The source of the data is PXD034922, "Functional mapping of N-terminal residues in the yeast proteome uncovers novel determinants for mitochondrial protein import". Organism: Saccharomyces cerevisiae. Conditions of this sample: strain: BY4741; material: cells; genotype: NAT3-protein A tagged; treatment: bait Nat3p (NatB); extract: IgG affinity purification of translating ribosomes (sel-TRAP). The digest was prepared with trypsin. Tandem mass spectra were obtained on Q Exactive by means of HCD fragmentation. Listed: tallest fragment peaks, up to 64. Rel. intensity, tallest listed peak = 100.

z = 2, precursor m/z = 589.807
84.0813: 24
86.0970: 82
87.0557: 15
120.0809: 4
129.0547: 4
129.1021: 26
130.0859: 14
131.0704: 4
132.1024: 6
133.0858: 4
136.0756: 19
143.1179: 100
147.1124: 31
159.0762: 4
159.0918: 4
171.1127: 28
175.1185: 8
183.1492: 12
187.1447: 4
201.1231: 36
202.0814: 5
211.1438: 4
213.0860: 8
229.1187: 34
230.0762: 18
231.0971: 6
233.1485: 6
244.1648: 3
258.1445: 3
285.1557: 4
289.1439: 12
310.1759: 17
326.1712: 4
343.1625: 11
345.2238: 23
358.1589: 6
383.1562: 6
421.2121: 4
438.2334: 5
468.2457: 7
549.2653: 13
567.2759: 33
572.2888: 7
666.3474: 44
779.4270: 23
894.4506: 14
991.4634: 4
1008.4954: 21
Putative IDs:
#1 GLNDLVEQYK (99%)
Modified residues: none
Molecular formula: C52H83N13O18
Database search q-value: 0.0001
Taxon: Saccharomyces cerevisiae
Measured neutral mass: 1177.599 Da
Annotation: imm(K-NH3) (84.0813), imm(L/I) (86.0970), imm(N) (87.0557), y1-H2O (129.1021), y1-NH3 (130.0859), imm(Y) (136.0756), a2 (143.1179), y1 (147.1124), b2 (171.1127), int(DL-CO) (201.1231), int(ND-CO) (202.0814), int(DL) (229.1187), int(ND) (230.0762), b3 (285.1557), y2 (310.1759), int(LND) (343.1625), b4-NH3 (383.1562), y3-NH3 (421.2121), y3 (438.2334), y4-H2O (549.2653), y4 (567.2759), y5 (666.3474), y6 (779.4270), y7 (894.4506), y8-NH3 (991.4634), y8 (1008.4954)